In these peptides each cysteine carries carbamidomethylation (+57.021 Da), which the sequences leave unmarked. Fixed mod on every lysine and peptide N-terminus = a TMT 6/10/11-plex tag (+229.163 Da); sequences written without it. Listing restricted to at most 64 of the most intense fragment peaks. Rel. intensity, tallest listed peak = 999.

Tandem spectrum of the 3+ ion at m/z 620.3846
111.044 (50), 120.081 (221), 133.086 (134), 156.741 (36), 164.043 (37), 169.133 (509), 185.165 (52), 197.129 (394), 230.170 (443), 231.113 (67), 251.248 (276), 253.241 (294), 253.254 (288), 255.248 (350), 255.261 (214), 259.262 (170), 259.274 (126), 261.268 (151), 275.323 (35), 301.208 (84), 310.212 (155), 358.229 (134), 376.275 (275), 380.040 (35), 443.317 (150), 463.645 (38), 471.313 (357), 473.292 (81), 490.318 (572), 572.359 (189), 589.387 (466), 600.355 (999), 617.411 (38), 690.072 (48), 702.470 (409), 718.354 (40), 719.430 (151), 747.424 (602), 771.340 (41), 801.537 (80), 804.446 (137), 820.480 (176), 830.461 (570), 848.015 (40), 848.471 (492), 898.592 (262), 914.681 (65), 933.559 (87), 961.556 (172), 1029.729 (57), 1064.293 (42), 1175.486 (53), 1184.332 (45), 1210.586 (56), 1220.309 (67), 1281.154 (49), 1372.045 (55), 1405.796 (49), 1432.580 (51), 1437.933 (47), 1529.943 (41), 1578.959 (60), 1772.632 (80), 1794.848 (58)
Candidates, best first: {"AGIEFTLPVLVNK": "confident"}
Elemental formula: C82[13C]8H149N17[15N]2O22 | Monoisotopic mass: 1858.1334 Da | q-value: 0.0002 | Protein: Lysosome-associated membrane glycoprotein 5 (MGAL_10B008084, A0A8B6C5E3) | Protein positions: 263-275 | Observed mass: 1858.132 Da | Order taken from the database: none
Identified fragments:
imm(F): 120.081
internal PV-28: 169.133
internal PV: 197.129
cleaved tag: 230.170
b1: 301.208
internal LPV: 310.212
b2: 358.229
y1: 376.275
a3: 443.317
b3: 471.313
y2-17: 473.292
y2: 490.318
y3-17: 572.359
y3: 589.387
b4: 600.355
y4: 702.470
a5: 719.430
b5: 747.424
y5: 801.537
a6: 820.480
b6-18: 830.461
b6: 848.471
y6: 898.592
a7: 933.559
b7: 961.556

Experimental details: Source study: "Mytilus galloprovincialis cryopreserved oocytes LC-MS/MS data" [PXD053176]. This one is from Mytilus galloprovincialis. Conditions of this sample: material: oocytes; multiplexed conditions: seawater control, DMSO 1.5 M, ethylene glycol 1.5 M, each cryoprotectant with flash freezing or monitored slow freezing; fraction: 7. Peptides were generated by digestion with trypsin. Instrument used: LTQ Orbitrap Elite.